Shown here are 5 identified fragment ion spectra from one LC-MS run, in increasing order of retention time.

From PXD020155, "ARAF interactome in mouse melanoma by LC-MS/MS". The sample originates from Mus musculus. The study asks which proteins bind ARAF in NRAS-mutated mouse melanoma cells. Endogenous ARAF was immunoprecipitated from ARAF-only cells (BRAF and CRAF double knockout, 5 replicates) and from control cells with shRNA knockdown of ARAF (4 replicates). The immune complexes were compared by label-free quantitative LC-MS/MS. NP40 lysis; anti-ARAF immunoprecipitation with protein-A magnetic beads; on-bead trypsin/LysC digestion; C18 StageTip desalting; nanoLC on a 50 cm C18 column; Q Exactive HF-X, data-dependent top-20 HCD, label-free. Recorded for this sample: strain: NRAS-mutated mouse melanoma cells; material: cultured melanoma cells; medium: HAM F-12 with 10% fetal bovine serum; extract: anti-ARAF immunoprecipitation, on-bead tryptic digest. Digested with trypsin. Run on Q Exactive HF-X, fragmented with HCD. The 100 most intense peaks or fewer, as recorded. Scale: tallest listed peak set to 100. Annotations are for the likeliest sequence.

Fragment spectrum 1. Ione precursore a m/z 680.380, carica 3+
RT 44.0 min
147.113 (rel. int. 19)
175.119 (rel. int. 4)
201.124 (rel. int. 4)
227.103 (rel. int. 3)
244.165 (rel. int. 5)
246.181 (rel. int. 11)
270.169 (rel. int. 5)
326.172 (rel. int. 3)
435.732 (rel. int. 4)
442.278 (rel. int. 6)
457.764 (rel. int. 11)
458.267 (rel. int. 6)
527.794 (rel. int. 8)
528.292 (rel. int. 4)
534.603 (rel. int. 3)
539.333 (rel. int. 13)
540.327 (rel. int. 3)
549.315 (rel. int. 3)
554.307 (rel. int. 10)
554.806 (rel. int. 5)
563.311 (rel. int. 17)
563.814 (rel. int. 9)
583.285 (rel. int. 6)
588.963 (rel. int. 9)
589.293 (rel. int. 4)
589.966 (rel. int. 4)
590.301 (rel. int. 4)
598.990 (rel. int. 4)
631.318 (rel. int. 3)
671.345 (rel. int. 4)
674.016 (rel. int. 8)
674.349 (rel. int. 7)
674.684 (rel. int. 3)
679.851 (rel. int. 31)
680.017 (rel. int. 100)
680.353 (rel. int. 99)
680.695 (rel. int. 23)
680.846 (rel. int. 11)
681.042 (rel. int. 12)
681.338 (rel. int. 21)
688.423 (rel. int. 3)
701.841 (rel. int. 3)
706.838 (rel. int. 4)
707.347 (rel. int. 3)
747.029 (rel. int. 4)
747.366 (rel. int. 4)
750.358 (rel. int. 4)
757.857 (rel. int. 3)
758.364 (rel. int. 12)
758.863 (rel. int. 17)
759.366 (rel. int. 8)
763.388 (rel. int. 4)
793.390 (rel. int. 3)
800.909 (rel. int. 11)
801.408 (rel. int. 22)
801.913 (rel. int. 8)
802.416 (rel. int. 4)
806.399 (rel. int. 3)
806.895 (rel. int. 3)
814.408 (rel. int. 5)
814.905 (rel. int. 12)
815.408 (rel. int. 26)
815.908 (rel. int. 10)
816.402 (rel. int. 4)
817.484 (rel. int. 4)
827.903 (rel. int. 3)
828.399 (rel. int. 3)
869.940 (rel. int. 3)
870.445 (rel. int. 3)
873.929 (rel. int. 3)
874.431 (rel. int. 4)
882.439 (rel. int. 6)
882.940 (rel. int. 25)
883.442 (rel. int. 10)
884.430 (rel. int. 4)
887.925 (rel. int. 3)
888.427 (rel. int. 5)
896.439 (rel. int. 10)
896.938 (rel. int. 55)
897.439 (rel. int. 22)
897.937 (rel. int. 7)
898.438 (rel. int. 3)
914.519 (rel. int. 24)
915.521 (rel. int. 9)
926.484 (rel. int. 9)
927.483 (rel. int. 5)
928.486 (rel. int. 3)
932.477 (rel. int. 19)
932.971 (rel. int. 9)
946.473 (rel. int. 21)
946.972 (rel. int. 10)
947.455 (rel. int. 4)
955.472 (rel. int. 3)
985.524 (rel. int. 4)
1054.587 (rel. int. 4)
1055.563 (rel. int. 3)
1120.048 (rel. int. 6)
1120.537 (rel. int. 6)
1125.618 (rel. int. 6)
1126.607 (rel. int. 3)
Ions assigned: 147.113 y1 +K, 688.423 y6, 914.519 y8 +PE, 457.764 y8²⁺, 926.484 b8, 1054.587 b9 +K, 527.794 b9²⁺, 1125.618 b10 +A, 563.311 b10²⁺, 554.307 b10-H2O²⁺, 458.267 y8²⁺ iso1, 528.292 b9²⁺ iso1, 554.806 b10-H2O²⁺ iso1, 563.814 b10²⁺ iso1, 915.521 y8 iso1, 927.483 b8 iso1, 928.486 b8 iso2
Best candidate: AIHRIYGDKAPEVIESLK, 90%

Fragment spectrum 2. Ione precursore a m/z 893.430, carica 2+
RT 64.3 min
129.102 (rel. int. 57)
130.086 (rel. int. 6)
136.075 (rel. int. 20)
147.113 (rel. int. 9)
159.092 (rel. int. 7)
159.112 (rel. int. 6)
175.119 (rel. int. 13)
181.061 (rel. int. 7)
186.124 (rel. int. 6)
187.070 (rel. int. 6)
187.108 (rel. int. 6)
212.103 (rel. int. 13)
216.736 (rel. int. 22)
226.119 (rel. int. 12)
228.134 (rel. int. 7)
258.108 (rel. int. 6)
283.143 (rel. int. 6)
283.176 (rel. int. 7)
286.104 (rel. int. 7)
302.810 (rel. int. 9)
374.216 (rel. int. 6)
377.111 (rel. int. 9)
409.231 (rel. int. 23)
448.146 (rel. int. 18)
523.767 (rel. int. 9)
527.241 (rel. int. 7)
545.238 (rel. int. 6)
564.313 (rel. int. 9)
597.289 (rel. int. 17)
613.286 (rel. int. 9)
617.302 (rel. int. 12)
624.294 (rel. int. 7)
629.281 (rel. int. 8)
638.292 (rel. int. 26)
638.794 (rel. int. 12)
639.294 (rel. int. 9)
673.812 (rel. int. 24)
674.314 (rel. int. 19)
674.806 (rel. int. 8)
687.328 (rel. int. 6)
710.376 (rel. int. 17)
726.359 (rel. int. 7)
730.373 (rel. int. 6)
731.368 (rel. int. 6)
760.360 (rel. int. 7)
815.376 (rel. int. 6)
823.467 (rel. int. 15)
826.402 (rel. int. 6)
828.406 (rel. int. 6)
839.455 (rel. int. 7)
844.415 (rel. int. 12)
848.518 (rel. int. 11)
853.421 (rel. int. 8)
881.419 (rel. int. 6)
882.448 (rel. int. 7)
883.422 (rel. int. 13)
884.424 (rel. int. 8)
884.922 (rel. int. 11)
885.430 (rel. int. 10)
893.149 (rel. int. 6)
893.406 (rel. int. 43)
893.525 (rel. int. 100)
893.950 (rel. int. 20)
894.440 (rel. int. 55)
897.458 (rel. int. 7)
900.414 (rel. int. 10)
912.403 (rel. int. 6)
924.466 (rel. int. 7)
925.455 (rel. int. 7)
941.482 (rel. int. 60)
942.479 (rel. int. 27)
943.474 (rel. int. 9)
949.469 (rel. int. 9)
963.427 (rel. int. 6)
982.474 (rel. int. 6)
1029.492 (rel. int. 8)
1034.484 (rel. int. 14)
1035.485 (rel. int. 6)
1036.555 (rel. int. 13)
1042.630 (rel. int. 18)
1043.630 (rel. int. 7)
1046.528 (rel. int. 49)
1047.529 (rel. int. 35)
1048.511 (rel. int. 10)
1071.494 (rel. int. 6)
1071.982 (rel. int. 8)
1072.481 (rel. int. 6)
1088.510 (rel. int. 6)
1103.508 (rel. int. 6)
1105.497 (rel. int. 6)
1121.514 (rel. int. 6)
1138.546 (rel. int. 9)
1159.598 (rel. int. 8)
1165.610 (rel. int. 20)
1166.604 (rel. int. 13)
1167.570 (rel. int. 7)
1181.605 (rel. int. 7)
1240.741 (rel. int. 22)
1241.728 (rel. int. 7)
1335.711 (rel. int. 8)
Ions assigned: 175.119 y1 +R, 409.231 y3 +PH, 597.289 y5 +GM, 710.376 y6 +L, 823.467 y7 +I, 1036.555 y9 +NV, 1165.610 y10 +E, 1335.711 y12 +GI, 963.427 b9, 286.104 b3-H2O, 884.922 p-NH3²⁺, 885.430 p-NH3²⁺ iso1, 1166.604 y10 iso1
Best candidate: SSEM(+15.99)GIENVILGMPHR, 90%

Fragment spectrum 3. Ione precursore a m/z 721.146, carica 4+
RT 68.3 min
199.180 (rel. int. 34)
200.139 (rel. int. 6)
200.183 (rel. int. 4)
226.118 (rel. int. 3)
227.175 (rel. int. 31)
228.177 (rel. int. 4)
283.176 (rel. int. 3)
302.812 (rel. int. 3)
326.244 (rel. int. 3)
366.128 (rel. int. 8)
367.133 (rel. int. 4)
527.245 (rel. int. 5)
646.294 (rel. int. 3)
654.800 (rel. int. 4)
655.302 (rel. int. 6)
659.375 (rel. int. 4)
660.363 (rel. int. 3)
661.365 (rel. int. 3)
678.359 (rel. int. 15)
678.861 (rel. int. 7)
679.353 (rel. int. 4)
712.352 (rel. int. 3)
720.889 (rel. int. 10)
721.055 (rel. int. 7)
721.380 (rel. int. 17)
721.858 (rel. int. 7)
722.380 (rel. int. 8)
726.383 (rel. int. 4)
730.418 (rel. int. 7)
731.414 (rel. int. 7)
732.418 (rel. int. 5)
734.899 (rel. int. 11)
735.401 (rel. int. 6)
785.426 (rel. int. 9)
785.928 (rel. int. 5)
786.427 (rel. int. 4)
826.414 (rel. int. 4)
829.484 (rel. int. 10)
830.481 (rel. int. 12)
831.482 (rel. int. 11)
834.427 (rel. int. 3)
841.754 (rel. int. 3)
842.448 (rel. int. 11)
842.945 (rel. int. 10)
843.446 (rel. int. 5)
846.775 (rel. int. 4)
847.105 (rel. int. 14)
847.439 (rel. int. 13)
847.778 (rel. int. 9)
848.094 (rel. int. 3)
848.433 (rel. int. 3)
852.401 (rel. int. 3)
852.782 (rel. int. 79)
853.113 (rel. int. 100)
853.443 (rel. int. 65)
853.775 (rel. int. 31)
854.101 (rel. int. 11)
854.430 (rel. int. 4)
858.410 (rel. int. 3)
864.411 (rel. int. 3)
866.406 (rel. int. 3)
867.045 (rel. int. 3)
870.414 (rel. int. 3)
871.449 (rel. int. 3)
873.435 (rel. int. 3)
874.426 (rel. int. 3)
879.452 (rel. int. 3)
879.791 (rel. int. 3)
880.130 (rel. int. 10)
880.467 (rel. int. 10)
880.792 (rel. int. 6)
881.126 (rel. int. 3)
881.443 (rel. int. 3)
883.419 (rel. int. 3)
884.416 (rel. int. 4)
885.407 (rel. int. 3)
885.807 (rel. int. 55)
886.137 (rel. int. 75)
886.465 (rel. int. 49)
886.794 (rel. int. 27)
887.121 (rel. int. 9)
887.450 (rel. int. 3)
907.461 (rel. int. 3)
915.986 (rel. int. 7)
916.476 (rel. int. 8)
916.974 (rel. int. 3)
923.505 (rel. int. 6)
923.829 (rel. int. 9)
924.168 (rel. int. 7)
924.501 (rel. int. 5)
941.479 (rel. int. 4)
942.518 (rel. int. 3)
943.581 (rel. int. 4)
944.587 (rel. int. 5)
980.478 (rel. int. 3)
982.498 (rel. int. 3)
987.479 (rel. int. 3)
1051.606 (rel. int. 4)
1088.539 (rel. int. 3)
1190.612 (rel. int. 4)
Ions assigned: 678.359 y11²⁺, 734.899 y12²⁺ +L, 785.426 y13²⁺ +T, 842.448 y14²⁺ +N, 915.986 y15²⁺ +F, 852.782 y21³⁺, 885.807 y22³⁺ +V, 923.505 y23³⁺ +I, 227.175 b2 +LI, 326.244 b3 +V, 1051.606 b9, 661.365 b17³⁺, 726.383 y12-NH3²⁺, 907.461 y15-NH3²⁺, 199.180 a2, 200.183 a2 iso1, 228.177 b2 iso1, 678.861 y11²⁺ iso1, 735.401 y12²⁺ iso1, 785.928 y13²⁺ iso1, 786.427 y13²⁺ iso2, 842.945 y14²⁺ iso1, 843.446 y14²⁺ iso2, 853.113 y21³⁺ iso1, 853.443 y21³⁺ iso2, 853.775 y21³⁺ iso3, 886.137 y22³⁺ iso1, 886.465 y22³⁺ iso2, 886.794 y22³⁺ iso3
Best candidate: LIVPERETLFNTLANNREIINQQR, 99%

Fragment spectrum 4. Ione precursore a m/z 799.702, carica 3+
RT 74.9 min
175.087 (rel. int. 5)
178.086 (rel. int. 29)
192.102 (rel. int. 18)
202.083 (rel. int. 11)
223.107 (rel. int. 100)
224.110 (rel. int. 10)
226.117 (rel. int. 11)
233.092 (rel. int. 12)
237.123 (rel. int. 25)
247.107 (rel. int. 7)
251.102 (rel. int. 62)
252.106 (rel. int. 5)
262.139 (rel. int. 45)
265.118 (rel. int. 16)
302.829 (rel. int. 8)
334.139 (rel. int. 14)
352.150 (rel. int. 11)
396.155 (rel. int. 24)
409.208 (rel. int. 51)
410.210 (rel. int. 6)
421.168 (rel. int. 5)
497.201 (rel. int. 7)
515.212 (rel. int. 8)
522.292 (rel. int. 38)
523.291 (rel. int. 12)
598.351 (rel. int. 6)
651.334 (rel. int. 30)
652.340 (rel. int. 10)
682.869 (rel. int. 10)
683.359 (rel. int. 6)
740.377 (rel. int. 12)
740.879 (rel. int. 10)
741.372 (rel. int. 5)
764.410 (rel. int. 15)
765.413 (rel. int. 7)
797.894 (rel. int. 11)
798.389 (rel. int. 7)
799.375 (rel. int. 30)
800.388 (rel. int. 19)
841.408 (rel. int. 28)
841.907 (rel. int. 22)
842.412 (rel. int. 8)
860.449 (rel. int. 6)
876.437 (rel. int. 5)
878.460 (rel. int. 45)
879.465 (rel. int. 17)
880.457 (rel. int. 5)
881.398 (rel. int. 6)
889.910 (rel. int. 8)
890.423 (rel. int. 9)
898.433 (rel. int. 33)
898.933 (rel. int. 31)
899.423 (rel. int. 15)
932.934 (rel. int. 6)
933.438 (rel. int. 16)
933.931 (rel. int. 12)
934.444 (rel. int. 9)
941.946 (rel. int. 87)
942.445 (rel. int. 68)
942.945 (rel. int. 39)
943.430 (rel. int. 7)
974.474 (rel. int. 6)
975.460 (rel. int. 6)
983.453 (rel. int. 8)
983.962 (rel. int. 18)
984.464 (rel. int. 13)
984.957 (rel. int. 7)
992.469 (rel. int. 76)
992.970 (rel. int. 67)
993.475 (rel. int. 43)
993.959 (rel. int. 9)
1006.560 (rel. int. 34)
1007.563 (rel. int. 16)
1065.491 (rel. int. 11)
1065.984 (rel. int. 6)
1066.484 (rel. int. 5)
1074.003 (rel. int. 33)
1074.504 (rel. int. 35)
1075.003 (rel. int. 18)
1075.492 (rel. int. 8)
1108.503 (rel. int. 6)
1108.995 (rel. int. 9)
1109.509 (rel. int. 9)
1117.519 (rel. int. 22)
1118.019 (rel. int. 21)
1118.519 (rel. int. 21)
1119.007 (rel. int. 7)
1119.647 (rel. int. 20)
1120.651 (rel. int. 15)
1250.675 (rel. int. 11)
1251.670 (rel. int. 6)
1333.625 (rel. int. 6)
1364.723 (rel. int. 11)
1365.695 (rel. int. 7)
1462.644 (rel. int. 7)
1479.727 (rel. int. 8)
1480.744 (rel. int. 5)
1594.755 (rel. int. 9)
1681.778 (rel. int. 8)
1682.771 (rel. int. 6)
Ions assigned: 262.139 y2 +DK, 409.208 y3 +F, 522.292 y4 +L, 651.334 y5 +E, 764.410 y6 +I, 878.460 y7 +N, 1006.560 y8 +K, 1119.647 y9 +L, 1250.675 y10 +M, 1364.723 y11 +N, 682.869 y11²⁺, 740.377 y12²⁺ +D, 1594.755 y13 +D, 797.894 y13²⁺, 841.408 y14²⁺ +S, 898.433 y15²⁺ +N, 941.946 y16²⁺ +S, 992.469 y17²⁺ +T, 1074.003 y18²⁺ +Y, 1117.519 y19²⁺ +S, 251.102 b2 +YS, 515.212 b4 +YT, 860.449 y7-H2O, 889.910 y15-NH3²⁺, 932.934 y16-H2O²⁺, 933.438 y16-NH3²⁺, 983.453 y17-H2O²⁺, 983.962 y17-NH3²⁺, 1065.491 y18-NH3²⁺, 1108.503 y19-H2O²⁺, 233.092 b2-H2O, 396.155 b3-H2O, 497.201 b4-H2O, 223.107 a2, 202.083 int. SN, 237.123 int. YT-CO, 247.107 int. YT-H2O, 265.118 int. YT, 334.139 int. SYT-H2O, 352.150 int. SYT, 224.110 a2 iso1, 252.106 b2 iso1, 410.210 y3 iso1, 523.291 y4 iso1, 652.340 y5 iso1, 740.879 y12²⁺ iso1, 765.413 y6 iso1, 798.389 y13²⁺ iso1, 841.907 y14²⁺ iso1, 842.412 y14²⁺ iso2, 879.465 y7 iso1, 898.933 y15²⁺ iso1, 942.445 y16²⁺ iso1, 942.945 y16²⁺ iso2, 984.464 y17-NH3²⁺ iso1, 984.957 y17-NH3²⁺ iso2, 992.970 y17²⁺ iso1, 993.475 y17²⁺ iso2, 1007.563 y8 iso1, 1065.984 y18-NH3²⁺ iso1, 1066.484 y18-NH3²⁺ iso2, 1074.504 y18²⁺ iso1, 1075.003 y18²⁺ iso2, 1108.995 y19-H2O²⁺ iso1, 1118.019 y19²⁺ iso1, 1118.519 y19²⁺ iso2, 1120.651 y9 iso1, 1251.670 y10 iso1
Best candidate: YSYTSNSDDNMLKNIELFDK, 99%

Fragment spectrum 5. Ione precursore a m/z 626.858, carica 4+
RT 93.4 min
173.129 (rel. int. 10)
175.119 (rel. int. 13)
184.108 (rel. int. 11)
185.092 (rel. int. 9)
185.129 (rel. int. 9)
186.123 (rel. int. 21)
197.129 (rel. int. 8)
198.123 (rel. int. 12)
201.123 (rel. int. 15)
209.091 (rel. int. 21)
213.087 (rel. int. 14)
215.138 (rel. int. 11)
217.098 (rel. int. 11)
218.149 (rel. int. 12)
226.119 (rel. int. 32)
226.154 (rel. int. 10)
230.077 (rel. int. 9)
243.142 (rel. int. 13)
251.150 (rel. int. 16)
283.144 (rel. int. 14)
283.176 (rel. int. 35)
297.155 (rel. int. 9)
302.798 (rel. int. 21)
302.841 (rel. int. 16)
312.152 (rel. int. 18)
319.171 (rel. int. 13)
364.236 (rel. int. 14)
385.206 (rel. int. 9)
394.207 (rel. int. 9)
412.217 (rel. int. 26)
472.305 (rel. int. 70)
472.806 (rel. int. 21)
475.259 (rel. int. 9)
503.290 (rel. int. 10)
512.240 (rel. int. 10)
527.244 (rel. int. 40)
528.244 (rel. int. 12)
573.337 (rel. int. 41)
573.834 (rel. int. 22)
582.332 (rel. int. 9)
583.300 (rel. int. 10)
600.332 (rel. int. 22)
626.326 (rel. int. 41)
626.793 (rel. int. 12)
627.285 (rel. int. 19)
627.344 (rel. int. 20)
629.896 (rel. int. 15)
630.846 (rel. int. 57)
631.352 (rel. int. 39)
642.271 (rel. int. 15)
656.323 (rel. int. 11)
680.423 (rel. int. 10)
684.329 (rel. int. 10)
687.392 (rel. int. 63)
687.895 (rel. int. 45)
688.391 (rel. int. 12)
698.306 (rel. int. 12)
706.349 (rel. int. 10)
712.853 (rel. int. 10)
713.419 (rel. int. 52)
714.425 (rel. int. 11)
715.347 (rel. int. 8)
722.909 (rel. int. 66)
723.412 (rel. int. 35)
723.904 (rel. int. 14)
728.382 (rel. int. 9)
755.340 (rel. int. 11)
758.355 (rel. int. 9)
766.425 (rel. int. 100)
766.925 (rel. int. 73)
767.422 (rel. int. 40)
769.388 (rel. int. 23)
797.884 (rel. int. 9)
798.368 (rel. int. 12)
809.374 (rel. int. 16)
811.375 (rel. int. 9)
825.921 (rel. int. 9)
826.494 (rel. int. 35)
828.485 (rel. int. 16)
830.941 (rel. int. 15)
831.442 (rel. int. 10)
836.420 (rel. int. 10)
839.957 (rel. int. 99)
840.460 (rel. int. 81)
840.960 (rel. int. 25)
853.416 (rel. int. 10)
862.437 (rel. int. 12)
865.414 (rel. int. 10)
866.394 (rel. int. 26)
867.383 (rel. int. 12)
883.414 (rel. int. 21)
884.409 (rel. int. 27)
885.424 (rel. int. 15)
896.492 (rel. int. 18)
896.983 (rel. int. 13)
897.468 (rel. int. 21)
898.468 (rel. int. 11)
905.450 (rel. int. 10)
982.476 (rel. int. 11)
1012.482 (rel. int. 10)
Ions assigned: 175.119 y1 +R, 472.305 y8²⁺, 573.337 y10²⁺ +SD, 630.846 y11²⁺ +D, 687.392 y12²⁺ +L, 722.909 y13²⁺ +A, 766.425 y14²⁺ +S, 839.957 y15²⁺ +F, 896.492 y16²⁺ +L, 600.332 b6, 713.419 b7 +I, 826.494 b8 +L, 830.941 y15-H2O²⁺, 198.123 b2-H2O, 582.332 b6-H2O, 583.300 b6-NH3, 385.206 int. SPLS, 472.806 y8²⁺ iso1, 573.834 y10²⁺ iso1, 631.352 y11²⁺ iso1, 687.895 y12²⁺ iso1, 688.391 y12²⁺ iso2, 714.425 b7 iso1, 723.412 y13²⁺ iso1, 766.925 y14²⁺ iso1, 767.422 y14²⁺ iso2, 831.442 y15-H2O²⁺ iso1, 840.460 y15²⁺ iso1, 840.960 y15²⁺ iso2
Best candidate: KSPLSSILFSALDSDTRITALLR, 99%